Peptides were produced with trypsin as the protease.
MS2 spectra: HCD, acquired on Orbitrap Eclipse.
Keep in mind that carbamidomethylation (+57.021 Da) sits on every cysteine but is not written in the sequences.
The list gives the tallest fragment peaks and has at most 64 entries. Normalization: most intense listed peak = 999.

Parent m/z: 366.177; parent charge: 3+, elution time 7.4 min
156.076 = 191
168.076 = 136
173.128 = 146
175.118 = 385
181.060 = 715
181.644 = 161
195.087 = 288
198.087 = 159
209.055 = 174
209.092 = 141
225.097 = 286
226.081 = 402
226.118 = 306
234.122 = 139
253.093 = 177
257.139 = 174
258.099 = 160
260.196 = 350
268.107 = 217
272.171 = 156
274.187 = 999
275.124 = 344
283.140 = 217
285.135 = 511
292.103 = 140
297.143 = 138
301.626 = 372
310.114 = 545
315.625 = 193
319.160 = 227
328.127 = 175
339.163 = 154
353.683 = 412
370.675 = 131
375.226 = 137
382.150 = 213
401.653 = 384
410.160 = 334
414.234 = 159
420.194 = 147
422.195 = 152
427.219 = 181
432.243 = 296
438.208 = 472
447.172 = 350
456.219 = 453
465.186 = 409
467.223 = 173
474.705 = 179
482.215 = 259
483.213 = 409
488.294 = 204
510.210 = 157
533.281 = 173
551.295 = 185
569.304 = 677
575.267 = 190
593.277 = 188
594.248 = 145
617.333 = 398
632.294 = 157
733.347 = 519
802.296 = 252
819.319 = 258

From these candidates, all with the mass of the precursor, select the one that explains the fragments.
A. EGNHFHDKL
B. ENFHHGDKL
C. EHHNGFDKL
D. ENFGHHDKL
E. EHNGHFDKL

ENFHHGDKL, listed as B. b and y ions matched to peaks: 3 for A, 7 for B, 3 for C, 5 for D and 3 for E.

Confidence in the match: high
Fragment annotation: 226.081 is b(2)-H2O | 260.196 is y(2) | 310.114 is int. HGD | 353.683 is y(6)^2 | 375.226 is y(3) | 410.160 is b(7)-H2O^2 | 414.234 is y(4)-H2O | 422.195 is int. FHH | 427.219 is y(7)^2 | 432.243 is y(4) | 438.208 is int. HGDK | 447.172 is int. HHGD | 474.705 is b(8)-NH3^2 | 483.213 is b(8)^2 | 510.210 is b(4)-H2O | 551.295 is y(5)-H2O | 569.304 is y(5) | 819.319 is b(7)-H2O